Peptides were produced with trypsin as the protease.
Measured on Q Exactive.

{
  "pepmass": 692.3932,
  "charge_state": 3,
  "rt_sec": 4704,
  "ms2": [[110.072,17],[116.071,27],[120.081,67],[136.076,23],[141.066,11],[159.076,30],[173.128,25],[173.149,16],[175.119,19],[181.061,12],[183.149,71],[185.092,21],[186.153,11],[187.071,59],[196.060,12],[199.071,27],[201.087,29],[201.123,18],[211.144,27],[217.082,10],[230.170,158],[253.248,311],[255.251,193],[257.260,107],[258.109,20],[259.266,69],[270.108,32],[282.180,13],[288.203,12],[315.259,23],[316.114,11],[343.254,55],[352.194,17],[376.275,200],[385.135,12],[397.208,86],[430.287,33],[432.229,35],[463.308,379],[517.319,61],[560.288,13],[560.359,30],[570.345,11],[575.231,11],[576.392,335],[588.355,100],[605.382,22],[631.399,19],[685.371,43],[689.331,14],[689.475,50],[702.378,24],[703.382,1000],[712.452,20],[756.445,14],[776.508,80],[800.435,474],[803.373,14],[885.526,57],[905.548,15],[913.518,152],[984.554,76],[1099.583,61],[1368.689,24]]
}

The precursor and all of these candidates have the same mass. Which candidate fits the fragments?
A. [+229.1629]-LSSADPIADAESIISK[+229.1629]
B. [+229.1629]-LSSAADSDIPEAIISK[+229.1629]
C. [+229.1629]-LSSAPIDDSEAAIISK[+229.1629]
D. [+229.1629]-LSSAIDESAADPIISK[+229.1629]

The peptide is [+229.1629]-LSSADPIADAESIISK[+229.1629] (A). How many b and y ions does each candidate match? 15 for A, 8 for B, 9 for C and 8 for D.

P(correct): 99%
Peak annotations: 376.275 -> y1; 463.308 -> y2; 576.392 -> y3; 689.475 -> y4; 776.508 -> y5; 905.548 -> y6; 343.254 -> b1; 430.287 -> b2; 517.319 -> b3; 588.355 -> b4; 703.382 -> b5; 800.435 -> b6; 913.518 -> b7; 984.554 -> b8; 1099.583 -> b9; 570.345 -> b4-H2O; 685.371 -> b5-H2O; 1368.689 -> b12-H2O; 315.259 -> a1; 560.359 -> a4; 885.526 -> a7; 141.066 -> int SA-H2O; 159.076 -> int SA; 173.128 -> int SI-CO; 183.149 -> int PI-CO; 187.071 -> int AD; 199.071 -> int ES-H2O; 201.087 -> int AE; 201.123 -> int SI; 211.144 -> int PI; 217.082 -> int ES; 258.109 -> int ADA; 282.180 -> int PIA; 316.114 -> int DAE; 397.208 -> int ADPI; 230.170 -> cleaved tag